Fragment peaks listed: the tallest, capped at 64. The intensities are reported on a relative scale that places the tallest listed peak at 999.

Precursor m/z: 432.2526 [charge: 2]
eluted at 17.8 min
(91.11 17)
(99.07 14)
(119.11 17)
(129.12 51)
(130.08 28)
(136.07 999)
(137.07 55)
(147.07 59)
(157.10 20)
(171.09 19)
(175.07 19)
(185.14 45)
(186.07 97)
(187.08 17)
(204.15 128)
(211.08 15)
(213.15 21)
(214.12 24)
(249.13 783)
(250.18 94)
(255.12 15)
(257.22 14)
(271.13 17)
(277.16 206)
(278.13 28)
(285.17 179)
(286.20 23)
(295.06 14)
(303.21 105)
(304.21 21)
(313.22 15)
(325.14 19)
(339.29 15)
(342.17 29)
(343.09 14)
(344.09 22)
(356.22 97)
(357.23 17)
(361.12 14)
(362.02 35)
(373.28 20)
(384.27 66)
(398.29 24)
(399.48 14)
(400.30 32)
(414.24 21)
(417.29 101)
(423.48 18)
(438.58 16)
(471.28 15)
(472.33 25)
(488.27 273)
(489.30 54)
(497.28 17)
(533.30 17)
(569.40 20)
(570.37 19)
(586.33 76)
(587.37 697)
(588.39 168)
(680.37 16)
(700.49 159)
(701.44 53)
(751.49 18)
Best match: YLVANVGK 0.99
Calculated mass: 862.4913 Da | Mass error: -0.7 ppm | Share of listed intensity explained: 59% | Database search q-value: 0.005 | From protein: Pyruvate:ferredoxin oxidoreductase (Ccel_0016, B8I3S7) | Precursor neutral mass: 862.491 Da | Termini: one end was not made by the enzyme | Order not fixed by the main ion series: none
Fragment annotation: 249.13 a2, 587.37 y6, 488.27 y5, 277.16 b2, 285.17 y3-H2O, 588.39 y6 isotope, 700.49 y7, 204.15 y2, 303.21 y3, 417.29 y4, 186.07 y2-H2O, 147.07 y1, 489.30 y5 isotope, 701.44 y7 isotope, 129.12 y1-H2O, 400.30 y4-NH3, 569.40 y6-H2O

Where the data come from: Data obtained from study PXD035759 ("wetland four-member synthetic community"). Conditions of this sample: organism: Ruminiclostridium cellulolyticum + Desulfovibrio vulgaris + Methanospirillum hungatei + Methanosaeta concilii; strain: H10 + Hildenborough + JF-1 + GP6; material: cells (quad-culture cell pellet); medium: modified VM medium with 10 g/L cellulose. Enzyme: trypsin. Note that the data were acquired on LTQ Orbitrap Elite with HCD fragmentation. Fragments were measured at unit resolution, so match them within 0.5 m/z.